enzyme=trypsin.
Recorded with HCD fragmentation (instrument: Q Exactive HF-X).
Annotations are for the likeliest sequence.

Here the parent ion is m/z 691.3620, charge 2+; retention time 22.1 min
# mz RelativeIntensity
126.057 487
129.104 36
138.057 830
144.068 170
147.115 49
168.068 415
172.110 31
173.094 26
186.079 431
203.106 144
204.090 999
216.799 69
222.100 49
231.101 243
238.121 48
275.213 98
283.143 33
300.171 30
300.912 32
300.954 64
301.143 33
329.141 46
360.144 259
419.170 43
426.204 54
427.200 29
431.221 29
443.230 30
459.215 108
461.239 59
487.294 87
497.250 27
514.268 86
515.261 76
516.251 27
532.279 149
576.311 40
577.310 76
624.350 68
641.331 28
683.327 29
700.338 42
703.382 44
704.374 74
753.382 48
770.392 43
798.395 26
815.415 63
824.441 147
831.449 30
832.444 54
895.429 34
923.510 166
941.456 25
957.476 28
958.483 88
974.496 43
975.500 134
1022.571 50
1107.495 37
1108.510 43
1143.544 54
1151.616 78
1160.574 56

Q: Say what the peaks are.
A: b3 360.144, b2 231.101, y8 923.510, y7 824.441, a2 203.106, b4 459.215, y2 275.213, y4 487.294, y10 1151.616, y5 624.350, y9 1022.571, y1 147.115, y6 753.382, y10++ 576.311, b10 1107.495, y1-H2O 129.104, b8 895.429, a4 431.221

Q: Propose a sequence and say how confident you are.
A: TEEVVAEHPDKK [99%]

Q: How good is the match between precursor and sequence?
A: The theoretical m/z is 691.3515, which gives an error of +15.1 ppm.

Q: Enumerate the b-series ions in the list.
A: b2, b3, b4, b8 and b10.